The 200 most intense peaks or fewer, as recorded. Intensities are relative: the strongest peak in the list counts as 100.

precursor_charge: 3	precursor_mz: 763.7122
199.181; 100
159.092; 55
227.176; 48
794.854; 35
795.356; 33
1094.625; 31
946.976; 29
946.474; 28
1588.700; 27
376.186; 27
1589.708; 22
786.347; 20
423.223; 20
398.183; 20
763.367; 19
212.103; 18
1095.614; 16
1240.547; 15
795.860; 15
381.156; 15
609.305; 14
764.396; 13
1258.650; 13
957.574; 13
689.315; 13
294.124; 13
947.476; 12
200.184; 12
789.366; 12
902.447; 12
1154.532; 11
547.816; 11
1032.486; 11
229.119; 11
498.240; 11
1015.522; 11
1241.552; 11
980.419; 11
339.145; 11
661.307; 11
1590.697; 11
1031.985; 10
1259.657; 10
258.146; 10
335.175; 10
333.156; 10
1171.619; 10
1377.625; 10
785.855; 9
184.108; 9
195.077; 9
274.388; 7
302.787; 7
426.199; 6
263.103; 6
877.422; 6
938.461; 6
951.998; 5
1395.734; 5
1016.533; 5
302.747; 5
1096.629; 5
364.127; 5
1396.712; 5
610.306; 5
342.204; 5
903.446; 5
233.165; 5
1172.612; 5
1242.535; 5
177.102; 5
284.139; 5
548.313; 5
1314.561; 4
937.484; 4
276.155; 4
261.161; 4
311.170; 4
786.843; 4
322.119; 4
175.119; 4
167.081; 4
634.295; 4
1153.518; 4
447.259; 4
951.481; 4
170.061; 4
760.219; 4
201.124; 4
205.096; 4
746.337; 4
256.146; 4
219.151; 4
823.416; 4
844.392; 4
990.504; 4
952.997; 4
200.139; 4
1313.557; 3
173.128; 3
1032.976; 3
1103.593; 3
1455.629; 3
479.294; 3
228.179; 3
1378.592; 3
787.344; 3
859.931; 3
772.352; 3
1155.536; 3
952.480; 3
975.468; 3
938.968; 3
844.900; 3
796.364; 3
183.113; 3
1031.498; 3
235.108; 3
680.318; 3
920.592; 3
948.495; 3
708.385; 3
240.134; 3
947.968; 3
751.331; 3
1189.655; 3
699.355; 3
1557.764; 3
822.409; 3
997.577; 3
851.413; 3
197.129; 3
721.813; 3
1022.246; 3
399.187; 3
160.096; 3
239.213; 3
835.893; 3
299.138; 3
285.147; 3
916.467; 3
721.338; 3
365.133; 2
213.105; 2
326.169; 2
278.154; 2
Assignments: 276.155 y2 +EK, 423.223 y3 +F, 609.305 y4 +W, 708.385 y5 +V, 822.409 y6 +N, 1153.518 y9 +SDE, 1240.547 y10 +S, 1377.625 y11 +H, 689.315 y11++, 746.337 y12++ +N, 1588.700 y13 +P, 794.854 y13++, 844.392 y14++ +V, 1031.985 y17++ +LDF, 227.176 b2 +II, 258.146 y2-H2O, 785.855 y13-H2O++, 786.347 y13-NH3++, 199.181 a2, 197.129 int. VP, 201.124 int. LD-CO, 229.119 int. LD, 235.108 int. DF-CO, 263.103 int. DF, 311.170 int. VPN, 342.204 int. ILD, 376.186 int. LDF, 159.092 immonium W, 160.096 immonium W M+1, 200.184 a2 M+1, 228.179 b2 M+1, 610.306 y4 M+1, 786.843 y13-NH3++ M+1, 787.344 y13-NH3++ M+2, 795.356 y13++ M+1, 795.860 y13++ M+2, 796.364 y13++ M+3, 844.900 y14++ M+1, 1032.486 y17++ M+1, 1241.552 y10 M+1, 1589.708 y13 M+1
Peptide: IILDFVPNHSSDENVWFEK
Match confidence: very high, 99%
Elemental formula: C106H153N25O32; Monoisotopic mass: 2288.1113 Da; Precursor error: +1.5 ppm; Bond coverage: 12 of 18; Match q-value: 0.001; From protein: Maltase A2 (Mal-A2, P07191); Protein positions: 117-135; Organism: Drosophila melanogaster; Order not fixed by the main ion series: L3-F5, S11-E13, E18-K19
Probably mixed in: NPWPNVDAHSGVLLQYYGMK, charge 3, m/z 763.71; its peaks: 212.103 b2, 278.154 y2, 335.175 y3, 398.183 b3, 498.240 y4, 661.307 y5, 789.366 y6, 902.447 y7, 1171.619 y10, 1258.650 y11

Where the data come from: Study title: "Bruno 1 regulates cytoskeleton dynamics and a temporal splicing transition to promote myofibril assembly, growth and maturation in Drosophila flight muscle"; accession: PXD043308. This one is from Drosophila melanogaster. The study examines how the CELF family RNA-binding protein Bruno 1 (Bru1) controls myofibril assembly, growth and maturation and a developmental splicing transition in Drosophila indirect flight muscle. Whole-proteome label-free mass spectrometry compared control (w1118) and bru1 mutant (bru1M2) flight muscle at 72 h after puparium formation and in 1-day adults, with 4 biological replicates per genotype, alongside mRNA-Seq. Sample details: material: flight muscle. Proteolytic enzyme: trypsin. Acquired on Q Exactive HF with HCD.